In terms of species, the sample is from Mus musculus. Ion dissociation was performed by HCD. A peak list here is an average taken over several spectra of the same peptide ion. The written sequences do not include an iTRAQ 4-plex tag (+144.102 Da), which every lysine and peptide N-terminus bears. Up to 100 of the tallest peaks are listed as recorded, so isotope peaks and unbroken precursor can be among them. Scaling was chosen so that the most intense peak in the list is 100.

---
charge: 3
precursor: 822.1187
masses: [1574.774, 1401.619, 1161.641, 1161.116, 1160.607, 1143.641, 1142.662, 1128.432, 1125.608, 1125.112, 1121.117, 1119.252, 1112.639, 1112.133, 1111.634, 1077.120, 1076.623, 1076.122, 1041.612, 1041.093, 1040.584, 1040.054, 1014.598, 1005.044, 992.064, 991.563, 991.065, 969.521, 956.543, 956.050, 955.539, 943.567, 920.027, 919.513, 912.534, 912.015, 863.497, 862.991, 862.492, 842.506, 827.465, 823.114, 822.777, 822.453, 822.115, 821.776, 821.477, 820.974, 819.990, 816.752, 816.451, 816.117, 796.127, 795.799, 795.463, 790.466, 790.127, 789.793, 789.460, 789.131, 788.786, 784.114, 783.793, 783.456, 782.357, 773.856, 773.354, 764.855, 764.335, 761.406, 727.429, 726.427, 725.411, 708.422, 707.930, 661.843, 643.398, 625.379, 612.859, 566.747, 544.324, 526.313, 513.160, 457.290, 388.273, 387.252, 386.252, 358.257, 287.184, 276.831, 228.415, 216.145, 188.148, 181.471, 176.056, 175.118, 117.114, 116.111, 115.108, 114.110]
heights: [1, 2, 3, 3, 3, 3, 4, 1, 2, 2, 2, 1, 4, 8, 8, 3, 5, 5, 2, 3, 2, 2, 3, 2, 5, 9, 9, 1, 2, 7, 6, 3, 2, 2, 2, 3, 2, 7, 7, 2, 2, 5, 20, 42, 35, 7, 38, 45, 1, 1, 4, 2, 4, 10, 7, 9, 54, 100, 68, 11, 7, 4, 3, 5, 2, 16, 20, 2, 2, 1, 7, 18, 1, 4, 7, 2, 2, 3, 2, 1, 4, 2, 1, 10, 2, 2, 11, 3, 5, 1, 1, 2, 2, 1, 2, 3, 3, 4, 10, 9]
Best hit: AAVASVT(+79.97)PEKQATELALLQR, 99%
Monoisotopic mass: 2463.3342 Da; Intensity explained: 70%; Cleavages seen: 12 of 19
Fragment assignments:
| m/z | ion |
|---|---|
| 175.118 | y1 |
| 842.506 | y7 |
| 943.567 | y8 |
| 1014.598 | y9 |
| 1142.662 | y10 |
| 707.930 | y11²⁺ |
| 1040.054 | y17²⁺ |
| 1125.112 | y19²⁺ |
| 216.145 | b1 |
| 287.184 | b2 |
| 386.252 | b3 |
| 457.290 | b4 |
| 544.324 | b5 |
| 643.398 | b6 |
| 661.843 | b10²⁺ |
| 761.406 | b12²⁺ |
| 862.492 | y14-H3PO4²⁺ |
| 912.015 | y15-H3PO4²⁺ |
| 955.539 | y16-H3PO4²⁺ |
| 991.065 | y17-H3PO4²⁺ |
| 1040.584 | y18-H3PO4²⁺ |
| 1076.122 | y19-H3PO4²⁺ |
| 526.313 | b5-H2O |
| 625.379 | b6-H2O |
| 726.427 | b7-H3PO4 |
| 612.859 | b10-H3PO4²⁺ |
| 827.465 | b14-H3PO4²⁺ |
| 919.513 | b16-H3PO4²⁺ |
| 188.148 | a1 |
| 358.257 | a3 |
| 789.460 | precursor-H3PO4³⁺ |
| 816.117 | precursor-H2O³⁺ |
| 822.115 | precursor³⁺ |
| 114.110 | reporter ion |
| 115.108 | reporter ion |
| 116.111 | reporter ion |
| 117.114 | reporter ion |
| 387.252 | b3 isotope |
| 708.422 | y11²⁺ isotope |
| 727.429 | b7-H3PO4 isotope |
| 789.793 | precursor-H3PO4³⁺ isotope |
| 790.127 | precursor-H3PO4³⁺ 2nd isotope |
| 790.466 | precursor-H3PO4³⁺ 3rd isotope |
| 816.451 | precursor-H2O³⁺ isotope |
| 822.453 | precursor³⁺ isotope |
| 822.777 | precursor³⁺ 2nd isotope |
| 823.114 | precursor³⁺ 3rd isotope |
| 862.991 | y14-H3PO4²⁺ isotope |
| 863.497 | y14-H3PO4²⁺ 2nd isotope |
| 920.027 | b16-H3PO4²⁺ isotope |
| 956.050 | y16-H3PO4²⁺ isotope |
| 956.543 | y16-H3PO4²⁺ 2nd isotope |
| 991.563 | y17-H3PO4²⁺ isotope |
| 992.064 | y17-H3PO4²⁺ 2nd isotope |
| 1041.093 | y18-H3PO4²⁺ isotope |
| 1041.612 | y18-H3PO4²⁺ 2nd isotope |
| 1076.623 | y19-H3PO4²⁺ isotope |
| 1077.120 | y19-H3PO4²⁺ 2nd isotope |
| 1125.608 | y19²⁺ isotope |